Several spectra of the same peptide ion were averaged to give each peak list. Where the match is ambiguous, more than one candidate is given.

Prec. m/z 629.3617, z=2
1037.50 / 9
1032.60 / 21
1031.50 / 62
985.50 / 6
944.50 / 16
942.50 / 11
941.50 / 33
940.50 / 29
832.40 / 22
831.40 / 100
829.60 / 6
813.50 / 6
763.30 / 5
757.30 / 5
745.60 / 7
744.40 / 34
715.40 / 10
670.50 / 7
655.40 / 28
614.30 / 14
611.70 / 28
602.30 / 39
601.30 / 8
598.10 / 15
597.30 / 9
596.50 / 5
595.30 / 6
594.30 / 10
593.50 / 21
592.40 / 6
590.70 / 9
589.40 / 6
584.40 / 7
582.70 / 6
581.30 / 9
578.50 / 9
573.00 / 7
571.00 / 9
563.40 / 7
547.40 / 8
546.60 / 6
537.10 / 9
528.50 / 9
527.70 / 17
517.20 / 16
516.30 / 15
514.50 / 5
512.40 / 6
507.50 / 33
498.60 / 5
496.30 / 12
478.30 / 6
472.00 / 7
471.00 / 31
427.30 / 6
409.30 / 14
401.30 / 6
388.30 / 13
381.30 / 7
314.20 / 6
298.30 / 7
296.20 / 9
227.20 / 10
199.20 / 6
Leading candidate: LLSISLNENVR, 0.99
Mods: none | Elemental formula: C54H96N16O18 | Cleavages seen: 7 of 10 | Order not fixed by the main ion series: L6-N7, N9-R11
Matched peaks: a2 = 199.20, b2 = 227.20, b3-H2O = 296.20, b3 = 314.20, y3 = 388.30, b4-H2O = 409.30, b4 = 427.30, b5-H2O = 496.30, y9-H2O 2+ = 507.50, y9 2+ = 516.30, y4 = 517.20, y10 2+ = 573.00, y5-NH3 = 614.30, y6 = 744.40, y6 iso1 = 745.60, y7-H2O = 813.50, y7 = 831.40, y7 iso1 = 832.40, y8 = 944.50, y9 = 1031.50, y9 iso1 = 1032.60

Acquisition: Source organism: Schizosaccharomyces pombe. Fragmentation type: CID. Fragment tolerance: 0.5 m/z.